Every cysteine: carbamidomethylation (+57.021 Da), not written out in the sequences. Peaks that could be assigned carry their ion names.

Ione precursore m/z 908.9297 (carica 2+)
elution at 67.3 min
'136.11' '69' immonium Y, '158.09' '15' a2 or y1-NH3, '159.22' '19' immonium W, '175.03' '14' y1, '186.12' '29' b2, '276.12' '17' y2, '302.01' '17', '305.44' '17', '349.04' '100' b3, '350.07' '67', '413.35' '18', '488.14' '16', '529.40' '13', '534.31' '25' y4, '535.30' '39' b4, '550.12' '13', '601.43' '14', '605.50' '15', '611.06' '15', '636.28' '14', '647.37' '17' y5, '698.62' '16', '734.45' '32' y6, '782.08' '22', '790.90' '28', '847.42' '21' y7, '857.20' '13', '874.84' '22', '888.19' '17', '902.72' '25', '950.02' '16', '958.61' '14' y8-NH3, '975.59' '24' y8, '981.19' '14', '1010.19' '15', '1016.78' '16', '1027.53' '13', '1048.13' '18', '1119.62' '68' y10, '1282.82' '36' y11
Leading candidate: NAYWYGSQLSIEETR
Confidence: confident, 99%
Alternative assignments: none
Mods: none | Molecular formula: C81H117N21O27 | Monoisotopic mass: 1815.8428 Da | Error: +1.1 ppm | Share of listed intensity explained: 54% | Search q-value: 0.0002 | Observed mass: 1815.845 Da | Order taken from the database: N1-A2, G6-S7

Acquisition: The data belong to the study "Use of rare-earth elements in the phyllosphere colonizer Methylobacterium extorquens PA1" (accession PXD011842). Organism: Methylorubrum extorquens PA1. The proteins had been digested by trypsin. Acquisition: HCD on Orbitrap Fusion. The fragment scans are low resolution (about ±0.5 m/z).